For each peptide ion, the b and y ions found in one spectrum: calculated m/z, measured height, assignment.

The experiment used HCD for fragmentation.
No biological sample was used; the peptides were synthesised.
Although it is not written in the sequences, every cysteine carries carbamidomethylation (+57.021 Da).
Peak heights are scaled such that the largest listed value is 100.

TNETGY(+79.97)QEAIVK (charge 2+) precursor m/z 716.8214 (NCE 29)
147.113 29 y1
216.098 93 b2
246.181 48 y2
345.140 50 b3
359.265 21 y3
430.302 19 y4
446.188 11 b4
494.231 7 y8^2
544.755 15 y9^2
559.345 12 y5
609.276 8 y10^2
666.298 2 y11^2
687.404 21 y6
930.433 19 y7
987.455 100 y8
1074.378 7 b9
1088.502 85 y9
1217.545 27 y10

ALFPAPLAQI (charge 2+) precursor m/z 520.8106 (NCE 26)
132.102 41 y1
185.128 73 b2
260.160 20 y2
331.198 6 y3
332.197 33 b3
429.250 7 b4
500.287 12 b5
541.334 69 y5
597.340 30 b6
612.372 5 y6
709.424 100 y7
710.424 60 b7
781.461 19 b8
856.493 25 y8
909.519 19 b9

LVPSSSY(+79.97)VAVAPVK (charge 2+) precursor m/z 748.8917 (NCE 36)
147.113 34 y1
213.160 16 b2
246.181 14 y2
343.234 100 y3
414.271 78 y4
507.257 3 y9^2
513.340 14 y5
550.773 3 y10^2
584.377 24 y6
594.289 1 y11^2
642.815 43 y12^2
683.445 21 y7
692.350 1 y13^2
926.475 11 y8
1013.507 15 y9
1100.539 35 y10
1187.571 33 y11
1284.624 12 y12

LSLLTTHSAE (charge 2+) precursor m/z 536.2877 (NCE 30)
148.060 21 y1
201.123 83 b2
219.098 6 y2
306.130 3 y3
314.207 26 b3
379.688 2 y7^2
427.292 3 b4
436.230 9 y8^2
443.188 36 y4
544.236 28 y5
645.284 100 y6
758.368 88 y7
871.452 70 y8
924.515 4 b9
958.484 62 y9

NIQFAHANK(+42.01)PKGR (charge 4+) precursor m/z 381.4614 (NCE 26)
175.119 2 y1
228.134 14 b2
229.148 5 y4^2
232.140 11 y2
314.200 4 y5^2
317.182 86 y8^3
340.861 46 y9^3
356.182 3 b6^2
371.222 27 y6^2
389.884 89 y10^3
406.741 100 y7^2
432.570 20 y11^3
457.288 57 y4
470.265 15 y12^3
475.270 86 y8^2
510.789 56 y9^2
584.323 53 y10^2
627.394 5 y5
648.352 3 y11^2
741.437 14 y6
812.474 18 y7

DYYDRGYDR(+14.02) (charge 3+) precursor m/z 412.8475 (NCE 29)
189.135 11 y1
279.098 3 b2
304.162 3 y2
340.677 18 y5^2
398.191 25 y6^2
467.225 1 y3
479.723 100 y7^2
524.246 6 y4
561.254 7 y8^2
770.310 7 b6

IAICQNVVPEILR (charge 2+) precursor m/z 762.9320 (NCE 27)
175.119 4 y1
185.128 16 b2
288.203 6 y2
298.213 8 b3
401.287 4 y3
458.243 5 b4
530.330 2 y4
534.314 2 y9^2
586.302 4 b5
614.329 23 y10^2
627.382 100 y5
670.871 9 y11^2
700.345 4 b6
706.390 1 y12^2
726.451 47 y6
799.413 9 b7
825.519 15 y7
898.482 8 b8
939.562 23 y8
1067.621 17 y9
1227.651 15 y10
1340.735 3 y11

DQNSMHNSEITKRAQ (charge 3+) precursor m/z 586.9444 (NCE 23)
147.076 13 y1
244.093 37 b2
302.182 6 y5^2
358.136 5 b3
358.724 10 y6^2
374.215 3 y3
445.168 6 b4
457.675 3 b8^2
466.762 3 y8^2
502.310 4 y4
522.196 8 b9^2
523.783 9 y9^2
578.738 3 b10^2
592.313 30 y10^2
603.357 15 y5
629.262 3 b11^2
657.833 19 y11^2
701.349 46 y12^2
713.267 1 b6
716.441 8 y6
758.370 100 y13^2
806.878 5 b14^2
1043.385 8 b9

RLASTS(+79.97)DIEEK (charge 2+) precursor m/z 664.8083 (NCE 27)
147.113 72 y1
270.192 10 b2
276.155 100 y2
341.230 13 b3
405.198 36 y3
428.262 11 b4
518.282 61 y4
529.309 7 b5
633.309 27 y5
811.335 38 b7
924.419 29 b8
1053.461 65 b9
1059.424 7 y9
1182.504 32 b10

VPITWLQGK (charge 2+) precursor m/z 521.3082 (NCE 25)
197.128 10 b2
204.134 3 y2
310.213 4 b3
332.193 2 y3
411.260 2 b4
423.248 2 y7^2
445.277 3 y4
471.774 100 y8^2
631.356 7 y5
732.404 22 y6
838.482 1 b7
845.488 17 y7
942.541 10 y8